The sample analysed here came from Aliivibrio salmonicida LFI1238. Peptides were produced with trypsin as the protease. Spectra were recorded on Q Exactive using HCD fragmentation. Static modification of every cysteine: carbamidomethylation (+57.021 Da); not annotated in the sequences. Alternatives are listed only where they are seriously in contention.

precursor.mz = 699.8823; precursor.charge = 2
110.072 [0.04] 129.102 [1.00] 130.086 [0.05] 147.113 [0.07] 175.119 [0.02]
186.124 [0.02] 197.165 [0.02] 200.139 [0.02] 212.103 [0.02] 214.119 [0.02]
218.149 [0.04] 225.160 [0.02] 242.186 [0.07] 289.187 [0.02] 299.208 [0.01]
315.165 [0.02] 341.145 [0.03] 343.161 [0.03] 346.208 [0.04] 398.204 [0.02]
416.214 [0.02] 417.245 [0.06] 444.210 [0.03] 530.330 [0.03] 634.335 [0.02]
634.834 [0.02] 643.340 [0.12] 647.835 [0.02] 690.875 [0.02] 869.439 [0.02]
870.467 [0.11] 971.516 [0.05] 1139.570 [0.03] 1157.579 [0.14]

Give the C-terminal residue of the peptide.
K = lysine.

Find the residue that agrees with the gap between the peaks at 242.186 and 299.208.
The separation is 57.022, consistent with glycine (G) at residue mass 57.021.

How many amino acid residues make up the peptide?
Residues: 14.

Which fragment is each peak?
- y1, 147.113
- y2, 218.149
- y3, 289.187
- y4, 346.208
- y5, 417.245
- y6, 530.330
- y9, 870.467
- y10, 971.516
- y12, 1157.579
- y13(2+), 643.340
- b2, 242.186
- b3, 299.208
- b8, 869.439
- y1-18, 129.102
- y1-17, 130.086
- y2-18, 200.139
- y12-18, 1139.570
- y13-18(2+), 634.335
- y13-17(2+), 634.834
- b2-17, 225.160
- prec-18(2+), 690.875
- int KG, 186.124
- int PN, 212.103
- int KGE, 315.165
- int PNE, 341.145
- int KGET, 416.214

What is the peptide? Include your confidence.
{"IKGETPNEIAGAAK": "99%"}